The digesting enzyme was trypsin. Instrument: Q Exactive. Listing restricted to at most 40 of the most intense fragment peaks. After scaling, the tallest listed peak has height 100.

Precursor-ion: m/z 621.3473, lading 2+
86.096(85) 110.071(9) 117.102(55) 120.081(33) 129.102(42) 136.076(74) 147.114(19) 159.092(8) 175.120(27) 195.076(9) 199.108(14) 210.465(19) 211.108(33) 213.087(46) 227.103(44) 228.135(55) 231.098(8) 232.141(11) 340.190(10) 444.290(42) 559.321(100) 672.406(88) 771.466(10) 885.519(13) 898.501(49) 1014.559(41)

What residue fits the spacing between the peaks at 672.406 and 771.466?
Delta = 99.060; match: valine (V) (residue mass 99.068).

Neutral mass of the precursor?
By the relation M = (m/z − 1.00728) × 2, M is 1240.680 Da.

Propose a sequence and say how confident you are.
VQENVIDLVGR - almost certain

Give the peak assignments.
175.120	y1
232.141	y2
444.290	y4
559.321	y5
672.406	y6
771.466	y7
885.519	y8
1014.559	y9
228.135	b2
211.108	b2-NH3
86.096	L/I immonium

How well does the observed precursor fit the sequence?
The error is +2.0 ppm relative to the theoretical m/z of 621.3461.

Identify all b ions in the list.
b2.

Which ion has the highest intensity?
At m/z 559.321: y5, corresponding to the last 5 residues (DLVGR), charge 1+.